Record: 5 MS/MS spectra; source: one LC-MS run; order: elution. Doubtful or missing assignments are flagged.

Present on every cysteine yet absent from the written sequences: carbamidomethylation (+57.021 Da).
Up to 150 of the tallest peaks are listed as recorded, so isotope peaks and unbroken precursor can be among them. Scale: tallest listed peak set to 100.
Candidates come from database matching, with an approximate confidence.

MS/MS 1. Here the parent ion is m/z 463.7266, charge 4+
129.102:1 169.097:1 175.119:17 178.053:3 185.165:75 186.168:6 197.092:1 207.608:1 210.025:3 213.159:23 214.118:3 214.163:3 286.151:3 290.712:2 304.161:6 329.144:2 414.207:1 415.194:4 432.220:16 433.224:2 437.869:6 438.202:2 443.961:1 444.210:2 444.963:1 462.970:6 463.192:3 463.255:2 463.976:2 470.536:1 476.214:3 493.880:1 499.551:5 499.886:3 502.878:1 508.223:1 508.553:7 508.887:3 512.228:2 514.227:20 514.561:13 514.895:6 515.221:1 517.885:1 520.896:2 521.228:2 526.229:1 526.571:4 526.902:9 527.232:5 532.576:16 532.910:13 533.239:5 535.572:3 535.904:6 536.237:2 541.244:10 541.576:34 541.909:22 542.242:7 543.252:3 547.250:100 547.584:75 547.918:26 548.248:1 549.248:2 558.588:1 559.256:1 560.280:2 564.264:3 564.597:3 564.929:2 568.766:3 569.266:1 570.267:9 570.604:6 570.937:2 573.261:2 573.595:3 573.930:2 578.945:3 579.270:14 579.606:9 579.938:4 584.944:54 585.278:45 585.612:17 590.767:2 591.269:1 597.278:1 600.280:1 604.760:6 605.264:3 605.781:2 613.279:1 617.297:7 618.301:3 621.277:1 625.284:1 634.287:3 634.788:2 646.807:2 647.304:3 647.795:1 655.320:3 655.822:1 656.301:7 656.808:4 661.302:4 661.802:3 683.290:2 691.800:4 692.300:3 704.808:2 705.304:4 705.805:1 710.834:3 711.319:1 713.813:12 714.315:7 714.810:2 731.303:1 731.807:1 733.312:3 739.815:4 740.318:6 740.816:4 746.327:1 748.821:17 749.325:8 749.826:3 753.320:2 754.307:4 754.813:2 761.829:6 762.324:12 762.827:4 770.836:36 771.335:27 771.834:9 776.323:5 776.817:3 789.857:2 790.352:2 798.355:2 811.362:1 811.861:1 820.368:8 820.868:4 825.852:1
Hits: {"VLVNDAQKVTEGQQER + a calcium ion in place of two protons (+37.947 Da) (site open)": "90%"}
Peak identities: 175.119: y1 | 185.165: a2 | 186.168: a2 M+1 | 207.608: y3-H2O++ | 213.159: b2 | 214.118: internal-VN | 214.163: b2 M+1 | 286.151: y2-H2O | 304.161: y2 | 329.144: internal-VND | 414.207: y3-H2O | 415.194: y3-NH3 | 432.220: y3 | 433.224: y3 M+1 | 437.869: y11+++ | 438.202: y11+++ M+1 | 476.214: y12+++ | 514.227: y13+++ | 514.561: y13+++ M+1 | 514.895: y13+++ M+2 | 547.250: y14+++ | 547.584: y14+++ M+1 | 547.918: y14+++ M+2 | 548.248: y14+++ M+3 | 560.280: y4 | 584.944: y15+++ | 585.278: y15+++ M+1 | 585.612: y15+++ M+2 | 617.297: y5 | 618.301: y5 M+1 | 646.807: b12++ | 647.304: b12++ M+1 | 656.301: y11++ | 656.808: y11++ M+1 | 704.808: y12-H2O++ | 705.304: y12-NH3++ | 705.805: y12-NH3++ M+1 | 710.834: b13++ | 713.813: y12++ | 714.315: y12++ M+1 | 761.829: y13-H2O++ | 762.324: y13-NH3++ | 762.827: y13-NH3++ M+1 | 770.836: y13++ | 771.335: y13++ M+1 | 771.834: y13++ M+2 | 811.362: y14-H2O++ | 811.861: y14-H2O++ M+1 | 820.368: y14++ | 820.868: y14++ M+1

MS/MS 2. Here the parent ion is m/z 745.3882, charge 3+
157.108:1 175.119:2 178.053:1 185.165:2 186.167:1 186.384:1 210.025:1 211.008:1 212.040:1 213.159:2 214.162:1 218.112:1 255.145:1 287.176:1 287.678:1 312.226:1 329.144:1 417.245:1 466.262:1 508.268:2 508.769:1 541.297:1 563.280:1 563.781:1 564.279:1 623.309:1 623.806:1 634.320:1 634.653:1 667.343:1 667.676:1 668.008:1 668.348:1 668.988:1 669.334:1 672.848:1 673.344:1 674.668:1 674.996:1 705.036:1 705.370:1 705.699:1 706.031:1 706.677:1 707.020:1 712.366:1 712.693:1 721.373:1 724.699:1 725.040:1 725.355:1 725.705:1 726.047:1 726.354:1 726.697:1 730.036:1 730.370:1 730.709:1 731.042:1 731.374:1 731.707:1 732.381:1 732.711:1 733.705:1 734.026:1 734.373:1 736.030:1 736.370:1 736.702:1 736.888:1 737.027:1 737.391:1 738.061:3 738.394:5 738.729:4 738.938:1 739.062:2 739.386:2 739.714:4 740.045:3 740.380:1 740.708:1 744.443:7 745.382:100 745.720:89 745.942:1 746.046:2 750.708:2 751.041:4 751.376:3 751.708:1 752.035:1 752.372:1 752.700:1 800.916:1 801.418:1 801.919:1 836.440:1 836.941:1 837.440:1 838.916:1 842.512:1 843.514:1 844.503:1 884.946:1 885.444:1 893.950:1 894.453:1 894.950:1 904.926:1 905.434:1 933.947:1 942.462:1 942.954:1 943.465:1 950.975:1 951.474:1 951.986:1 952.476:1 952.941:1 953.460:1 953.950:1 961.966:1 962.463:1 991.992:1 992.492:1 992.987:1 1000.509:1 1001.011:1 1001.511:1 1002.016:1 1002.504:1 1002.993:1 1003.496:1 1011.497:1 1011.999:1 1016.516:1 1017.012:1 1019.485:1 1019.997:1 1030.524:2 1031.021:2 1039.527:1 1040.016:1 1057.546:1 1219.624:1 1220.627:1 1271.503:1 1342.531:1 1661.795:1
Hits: {"VLVNDAQKVTEGQQERLER with a sodium ion in place of a proton (+21.982 Da) (unlocalised)": "90%"}
Peak identities: 157.108: y1-H2O | 175.119: y1 | 185.165: a2 | 186.167: a2 M+1 | 213.159: b2 | 214.162: b2 M+1 | 287.176: y4++ | 287.678: y4++ M+1 | 312.226: b3 | 417.245: y3 | 508.268: y8++ | 508.769: y8++ M+1 | 563.280: b5 | 564.279: b5 M+1 | 623.309: y10++ | 623.806: y10++ M+1 | 634.320: b6 | 672.848: y11++ | 673.344: y11++ M+1 | 674.668: y17+++ | 674.996: y17+++ M+1 | 712.366: y18+++ | 736.888: y12++ | 737.391: y12++ M+1 | 739.386: precursor-H2O+++ | 739.714: precursor-NH3+++ | 740.045: precursor-NH3+++ M+1 | 740.380: precursor-NH3+++ M+2 | 740.708: precursor-NH3+++ M+3 | 745.382: precursor+++ | 745.720: precursor+++ M+1 | 800.916: y13++ | 801.418: y13++ M+1 | 801.919: y13++ M+2 | 836.440: y14++ | 836.941: y14++ M+1 | 837.440: y14++ M+2 | 953.460: y16-NH3++ | 961.966: y16++ | 962.463: y16++ M+1 | 1002.993: y17-NH3++ | 1003.496: y17-NH3++ M+1 | 1011.497: y17++ | 1011.999: y17++ M+1 | 1030.524: b18++ | 1031.021: b18++ M+1 | 1219.624: b11 | 1220.627: b11 M+1 | 1661.795: b15

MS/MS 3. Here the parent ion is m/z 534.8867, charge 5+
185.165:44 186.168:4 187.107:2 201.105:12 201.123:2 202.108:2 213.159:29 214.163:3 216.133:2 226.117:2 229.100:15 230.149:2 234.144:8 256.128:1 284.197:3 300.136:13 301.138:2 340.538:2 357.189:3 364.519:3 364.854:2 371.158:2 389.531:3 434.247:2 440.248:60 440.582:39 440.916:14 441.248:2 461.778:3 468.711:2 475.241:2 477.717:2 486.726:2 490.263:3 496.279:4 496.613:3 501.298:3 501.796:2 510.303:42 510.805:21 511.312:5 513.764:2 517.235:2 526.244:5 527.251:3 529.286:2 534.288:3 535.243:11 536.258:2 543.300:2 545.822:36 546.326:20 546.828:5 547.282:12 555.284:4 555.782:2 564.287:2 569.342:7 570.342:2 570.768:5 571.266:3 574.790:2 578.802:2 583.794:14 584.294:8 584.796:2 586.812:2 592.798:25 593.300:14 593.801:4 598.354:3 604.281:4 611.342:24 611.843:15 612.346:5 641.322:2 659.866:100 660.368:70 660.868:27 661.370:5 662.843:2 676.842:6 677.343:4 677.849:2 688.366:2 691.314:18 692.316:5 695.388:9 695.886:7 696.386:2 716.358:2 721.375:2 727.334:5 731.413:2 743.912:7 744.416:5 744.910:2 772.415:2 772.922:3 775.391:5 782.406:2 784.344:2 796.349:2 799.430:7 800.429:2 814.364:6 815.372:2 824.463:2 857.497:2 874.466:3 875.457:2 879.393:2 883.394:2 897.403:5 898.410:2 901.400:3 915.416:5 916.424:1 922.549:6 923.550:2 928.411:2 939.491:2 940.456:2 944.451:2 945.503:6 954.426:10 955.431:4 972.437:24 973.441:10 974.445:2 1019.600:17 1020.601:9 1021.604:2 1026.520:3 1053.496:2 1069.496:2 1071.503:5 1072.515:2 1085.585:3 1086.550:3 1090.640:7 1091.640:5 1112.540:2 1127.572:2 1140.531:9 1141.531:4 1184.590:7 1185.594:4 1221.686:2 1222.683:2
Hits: {"IVAERPGTN(+0.98)STGPAPMAPPRAPGPLSK": "98%"}
Peak identities: 185.165: a2 | 186.168: a2 M+1 | 201.105: internal-PM-CO | 201.123: internal-LS | 202.108: internal-PM-CO M+1 | 213.159: b2 | 214.163: b2 M+1 | 216.133: y2-H2O | 226.117: internal-GPA | 229.100: internal-PM | 234.144: y2 | 256.128: internal-PGT | 284.197: b3 | 300.136: internal-APM | 301.138: internal-APM M+1 | 340.538: y10+++ | 357.189: internal-AER | 371.158: internal-PGTN(+0.98) | 440.248: y13+++ | 440.582: y13+++ M+1 | 440.916: y13+++ M+2 | 441.248: y13+++ M+3 | 461.778: y9++ | 496.279: y15+++ | 496.613: y15+++ M+1 | 501.298: y5 | 510.303: y10++ | 510.805: y10++ M+1 | 513.764: b10++ | 545.822: y11++ | 546.326: y11++ M+1 | 546.828: y11++ M+2 | 555.284: b11-H2O++ | 555.782: b11-H2O++ M+1 | 564.287: b11++ | 569.342: b5 | 570.342: b5 M+1 | 583.794: b12-H2O++ | 584.294: b12-H2O++ M+1 | 584.796: b12-H2O++ M+2 | 592.798: b12++ | 593.300: b12++ M+1 | 593.801: b12++ M+2 | 598.354: y6 | 611.342: y12++ | 611.843: y12++ M+1 | 612.346: y12++ M+2 | 641.322: b13++ | 659.866: y13++ | 660.368: y13++ M+1 | 660.868: y13++ M+2 | 661.370: y13++ M+3 | 676.842: b14++ | 677.343: b14++ M+1 | 677.849: b14++ M+2 | 695.388: y14++ | 695.886: y14++ M+1 | 696.386: y14++ M+2 | 716.358: b15-H2O++ | 743.912: y15++ | 744.416: y15++ M+1 | 772.415: y16++ | 772.922: y16++ M+1 | 775.391: b24+++ | 824.463: b8 | 922.549: y9 | 923.550: y9 M+1 | 939.491: b9 | 1019.600: y10 | 1020.601: y10 M+1 | 1021.604: y10 M+2 | 1026.520: b10 | 1090.640: y11 | 1091.640: y11 M+1 | 1127.572: b11 | 1184.590: b12 | 1185.594: b12 M+1 | 1221.686: y12 | 1222.683: y12 M+1

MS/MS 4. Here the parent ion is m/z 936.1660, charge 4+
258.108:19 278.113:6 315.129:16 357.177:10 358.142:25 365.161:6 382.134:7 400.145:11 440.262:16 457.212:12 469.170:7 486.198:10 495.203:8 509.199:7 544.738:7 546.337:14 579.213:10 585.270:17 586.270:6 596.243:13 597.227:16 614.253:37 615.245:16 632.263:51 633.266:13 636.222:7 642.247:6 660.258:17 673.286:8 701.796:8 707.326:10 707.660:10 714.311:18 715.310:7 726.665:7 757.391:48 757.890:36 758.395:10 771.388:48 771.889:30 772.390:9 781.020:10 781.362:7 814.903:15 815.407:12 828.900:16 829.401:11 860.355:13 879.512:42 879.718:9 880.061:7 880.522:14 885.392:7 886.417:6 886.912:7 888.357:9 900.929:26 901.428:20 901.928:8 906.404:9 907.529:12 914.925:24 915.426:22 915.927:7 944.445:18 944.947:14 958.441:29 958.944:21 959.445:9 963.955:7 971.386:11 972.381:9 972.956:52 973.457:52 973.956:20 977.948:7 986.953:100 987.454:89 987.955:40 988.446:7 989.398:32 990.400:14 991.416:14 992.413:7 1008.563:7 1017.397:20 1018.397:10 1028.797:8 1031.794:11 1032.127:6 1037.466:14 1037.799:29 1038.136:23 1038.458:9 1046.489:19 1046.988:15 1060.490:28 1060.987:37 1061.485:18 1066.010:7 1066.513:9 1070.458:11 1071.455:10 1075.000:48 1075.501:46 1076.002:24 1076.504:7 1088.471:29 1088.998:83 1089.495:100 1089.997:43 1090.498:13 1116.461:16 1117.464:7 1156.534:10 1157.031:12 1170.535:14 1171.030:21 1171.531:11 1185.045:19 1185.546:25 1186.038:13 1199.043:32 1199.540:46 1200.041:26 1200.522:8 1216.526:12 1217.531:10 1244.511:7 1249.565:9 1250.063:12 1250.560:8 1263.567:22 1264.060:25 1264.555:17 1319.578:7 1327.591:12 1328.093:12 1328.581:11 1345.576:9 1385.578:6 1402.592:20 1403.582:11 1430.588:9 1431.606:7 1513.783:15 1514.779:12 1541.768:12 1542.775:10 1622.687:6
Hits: {"QGSGSSQPMEVQEGYGFGS(+27.99)GDDPYSSAEPHVSGVKR": "30%", "QGSGSSQPMEVQEGYGFGSGDDPYS(+27.99)SAEPHVSGVKR": "15%", "QGSGSSQPMEVQEGYGFGSGDDPYSS(+27.99)AEPHVSGVKR": "15%"}
Localization is not certain.
Peak identities for the first candidate: 258.108: internal-QE | 278.113: internal-GYG | 315.129: internal-QEG | 357.177: internal-EVQ | 358.142: internal-PME | 400.145: b5-NH3 | 440.262: y8++ | 457.212: internal-PMEV | 486.198: b6-H2O | 546.337: y5 | 585.270: internal-PMEVQ | 586.270: internal-PMEVQ M+1 | 614.253: b7-H2O | 632.263: b7 | 633.266: b7 M+1 | 707.326: y20+++ | 707.660: y20+++ M+1 | 714.311: internal-PMEVQE | 715.310: internal-PMEVQE M+1 | 757.391: y14++ | 757.890: y14++ M+1 | 758.395: y14++ M+2 | 814.903: y15++ | 815.407: y15++ M+1 | 860.355: b9 | 879.512: y8 | 880.522: y8 M+1 | 885.392: y25+++ | 900.929: y17++ | 901.428: y17++ M+1 | 901.928: y17++ M+2 | 958.441: y18++ | 958.944: y18++ M+1 | 959.445: y18++ M+2 | 971.386: b10-H2O | 972.381: b10-H2O M+1 | 977.948: y19-H2O++ | 986.953: y19++ | 987.454: y19++ M+1 | 987.955: y19++ M+2 | 989.398: b10 | 990.400: b10 M+1 | 1008.563: y9 | 1037.466: y29+++ | 1037.799: y29+++ M+1 | 1038.136: y29+++ M+2 | 1060.490: y20++ | 1060.987: y20++ M+1 | 1061.485: y20++ M+2 | 1070.458: b11-H2O | 1071.455: b11-H2O M+1 | 1088.471: b11 | 1088.998: y21++ | 1089.495: y21++ M+1 | 1089.997: y21++ M+2 | 1090.498: y21++ M+3 | 1170.535: y22++ | 1171.030: y22++ M+1 | 1171.531: y22++ M+2 | 1199.043: y23++ | 1199.540: y23++ M+1 | 1200.041: y23++ M+2 | 1216.526: b12 | 1217.531: b12 M+1 | 1263.567: y24++ | 1264.060: y24++ M+1 | 1264.555: y24++ M+2 | 1327.591: y25++ | 1328.093: y25++ M+1 | 1345.576: b13 | 1385.578: b14-NH3 | 1402.592: b14 | 1513.783: y14 | 1514.779: y14 M+1 | 1622.687: b16

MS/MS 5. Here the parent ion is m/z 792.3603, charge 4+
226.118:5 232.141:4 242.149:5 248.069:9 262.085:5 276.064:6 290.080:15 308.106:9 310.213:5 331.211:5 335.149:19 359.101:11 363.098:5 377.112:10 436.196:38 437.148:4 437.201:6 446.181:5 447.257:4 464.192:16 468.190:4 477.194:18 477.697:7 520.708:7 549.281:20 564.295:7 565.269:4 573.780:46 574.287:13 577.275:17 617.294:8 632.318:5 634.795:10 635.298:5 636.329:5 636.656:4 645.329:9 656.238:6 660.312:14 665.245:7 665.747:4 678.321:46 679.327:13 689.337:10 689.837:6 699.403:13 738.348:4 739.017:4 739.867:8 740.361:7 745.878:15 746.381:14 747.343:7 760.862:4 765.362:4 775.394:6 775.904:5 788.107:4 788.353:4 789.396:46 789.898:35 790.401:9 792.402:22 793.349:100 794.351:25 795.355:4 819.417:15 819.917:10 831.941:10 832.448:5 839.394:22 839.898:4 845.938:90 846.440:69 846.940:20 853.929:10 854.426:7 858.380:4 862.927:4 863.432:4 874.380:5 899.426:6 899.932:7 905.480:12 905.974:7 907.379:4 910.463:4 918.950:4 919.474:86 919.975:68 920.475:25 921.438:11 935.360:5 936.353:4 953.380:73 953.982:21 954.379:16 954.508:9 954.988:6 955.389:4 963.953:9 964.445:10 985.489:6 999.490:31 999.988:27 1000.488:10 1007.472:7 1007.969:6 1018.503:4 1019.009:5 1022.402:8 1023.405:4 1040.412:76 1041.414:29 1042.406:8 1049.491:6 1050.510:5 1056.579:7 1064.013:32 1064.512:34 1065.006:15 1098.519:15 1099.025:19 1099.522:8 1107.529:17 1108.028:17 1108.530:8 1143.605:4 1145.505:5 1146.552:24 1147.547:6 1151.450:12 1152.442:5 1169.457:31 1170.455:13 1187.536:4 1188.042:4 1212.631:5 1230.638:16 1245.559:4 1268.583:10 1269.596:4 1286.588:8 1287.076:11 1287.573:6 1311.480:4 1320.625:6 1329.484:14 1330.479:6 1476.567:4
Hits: {"TVYCNVHKHEPLVLFCESCDTLT(+27.99)CR": "50%", "TVYCNVHKHEPLVLFCESCDT(+27.99)LTCR": "40%"}
Localization is not certain.
Peak identities for the first candidate: 248.069: internal-SC | 262.085: internal-CE-CO | 276.064: internal-CD | 290.080: internal-CE | 308.106: internal-FC | 310.213: internal-PLV | 335.149: y2 | 359.101: internal-CES-H2O | 363.098: internal-SCD | 377.112: internal-CES | 437.148: internal-FCE | 446.181: y3-H2O | 464.192: y3 | 468.190: y7-H2O++ | 477.194: y7++ | 477.697: y7++ M+1 | 520.708: y8++ | 564.295: b14+++ | 577.275: y4 | 634.795: b10++ | 635.298: b10++ M+1 | 656.238: y10-H2O++ | 660.312: y5-H2O | 665.245: y10++ | 665.747: y10++ M+1 | 678.321: y5 | 679.327: y5 M+1 | 739.867: b12++ | 788.107: precursor-NH3++++ | 788.353: precursor-NH3++++ M+1 | 789.396: b13++ | 789.898: b13++ M+1 | 790.401: b13++ M+2 | 845.938: b14++ | 846.440: b14++ M+1 | 846.940: b14++ M+2 | 874.380: b7 | 910.463: b15-H2O++ | 919.474: b15++ | 919.975: b15++ M+1 | 920.475: b15++ M+2 | 935.360: y7-H2O | 953.380: y7 | 954.379: y7 M+1 | 955.389: y7 M+2 | 999.490: b16++ | 999.988: b16++ M+1 | 1000.488: b16++ M+2 | 1022.402: y8-H2O | 1023.405: y8-H2O M+1 | 1040.412: y8 | 1041.414: y8 M+1 | 1064.013: b17++ | 1064.512: b17++ M+1 | 1065.006: b17++ M+2 | 1098.519: b18-H2O++ | 1099.025: b18-H2O++ M+1 | 1099.522: b18-H2O++ M+2 | 1107.529: b18++ | 1108.028: b18++ M+1 | 1108.530: b18++ M+2 | 1151.450: y9-H2O | 1169.457: y9 | 1170.455: y9 M+1 | 1187.536: b19++ | 1188.042: b19++ M+1 | 1268.583: b10 | 1269.596: b10 M+1 | 1311.480: y10-H2O | 1329.484: y10 | 1330.479: y10 M+1 | 1476.567: y11

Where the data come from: The origin of the sample is Homo sapiens. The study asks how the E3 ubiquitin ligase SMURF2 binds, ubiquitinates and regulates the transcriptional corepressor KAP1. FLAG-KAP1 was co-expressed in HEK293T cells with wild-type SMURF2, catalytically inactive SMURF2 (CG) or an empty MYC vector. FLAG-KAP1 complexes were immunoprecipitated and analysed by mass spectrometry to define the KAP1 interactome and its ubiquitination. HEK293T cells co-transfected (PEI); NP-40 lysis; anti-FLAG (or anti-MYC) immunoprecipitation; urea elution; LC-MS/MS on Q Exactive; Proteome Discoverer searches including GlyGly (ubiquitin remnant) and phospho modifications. Sample details: strain: HEK293T; material: cells; genotype: FLAG-KAP1 overexpression. Proteolysis: trypsin. Fragmentation: HCD; instrument: Q Exactive.